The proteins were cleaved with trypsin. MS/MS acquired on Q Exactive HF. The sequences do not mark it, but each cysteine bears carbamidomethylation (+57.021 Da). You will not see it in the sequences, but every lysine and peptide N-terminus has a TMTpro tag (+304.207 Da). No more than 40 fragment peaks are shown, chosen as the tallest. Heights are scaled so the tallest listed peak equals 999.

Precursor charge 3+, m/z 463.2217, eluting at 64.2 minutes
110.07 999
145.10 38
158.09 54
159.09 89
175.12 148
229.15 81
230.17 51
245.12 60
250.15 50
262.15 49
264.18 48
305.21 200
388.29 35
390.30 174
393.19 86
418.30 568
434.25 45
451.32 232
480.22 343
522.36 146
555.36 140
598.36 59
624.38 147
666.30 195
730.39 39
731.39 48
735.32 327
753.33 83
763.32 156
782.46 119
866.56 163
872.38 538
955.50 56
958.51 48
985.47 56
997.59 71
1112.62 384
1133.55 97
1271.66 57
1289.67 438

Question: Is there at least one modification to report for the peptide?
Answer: Yes. On the peptide: phosphorylation on S3.

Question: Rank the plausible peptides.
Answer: LHS(ph)WSMSR (prob. 99%)

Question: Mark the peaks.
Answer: [(110.07, "imm. H"), (158.09, "y1-17"), (159.09, "imm. W"), (175.12, "y1"), (245.12, "y2-17"), (262.15, "y2"), (305.21, "tag ion"), (390.30, "a1"), (393.19, "y3"), (418.30, "b1"), (480.22, "y4"), (555.36, "b2"), (624.38, "b3-98"), (666.30, "y5"), (735.32, "y6-98"), (872.38, "y7-98")]

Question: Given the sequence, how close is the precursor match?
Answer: Calculation gives m/z 463.2219, hence an error of -0.5 ppm.